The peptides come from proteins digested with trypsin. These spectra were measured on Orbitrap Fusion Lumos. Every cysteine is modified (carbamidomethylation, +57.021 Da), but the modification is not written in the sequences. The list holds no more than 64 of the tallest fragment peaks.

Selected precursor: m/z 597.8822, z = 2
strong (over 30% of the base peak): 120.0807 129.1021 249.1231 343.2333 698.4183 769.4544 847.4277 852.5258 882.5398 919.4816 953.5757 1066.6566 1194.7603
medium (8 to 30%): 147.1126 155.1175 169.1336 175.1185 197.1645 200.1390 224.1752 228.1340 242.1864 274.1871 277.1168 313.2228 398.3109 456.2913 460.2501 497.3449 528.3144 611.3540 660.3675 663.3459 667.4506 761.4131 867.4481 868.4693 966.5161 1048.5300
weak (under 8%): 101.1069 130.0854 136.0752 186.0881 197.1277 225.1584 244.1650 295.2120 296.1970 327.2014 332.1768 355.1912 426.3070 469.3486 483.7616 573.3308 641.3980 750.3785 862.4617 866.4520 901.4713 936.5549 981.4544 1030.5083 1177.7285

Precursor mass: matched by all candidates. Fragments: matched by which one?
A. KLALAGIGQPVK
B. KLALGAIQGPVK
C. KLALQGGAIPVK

KLALAGIGQPVK, labeled A.

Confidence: 99%
Marked peaks: 101.1069 [a1], 129.1021 [y1-H2O], 130.0854 [y1-NH3], 147.1126 [y1], 169.1336 [internal-PV-CO], 186.0881 [internal-GQ], 197.1277 [internal-PV], 224.1752 [b2-H2O], 225.1584 [b2-NH3], 228.1340 [internal-GIG], 242.1864 [b2], 295.2120 [b3-H2O], 296.1970 [b3-NH3], 313.2228 [b3], 343.2333 [y3], 398.3109 [a4], 426.3070 [b4], 469.3486 [a5], 497.3449 [b5], 528.3144 [y5], 641.3980 [y6], 667.4506 [b7], 698.4183 [y7], 769.4544 [y8], 852.5258 [b9], 882.5398 [y9], 936.5549 [y10-NH3], 953.5757 [y10], 1066.6566 [y11], 1194.7603 [p]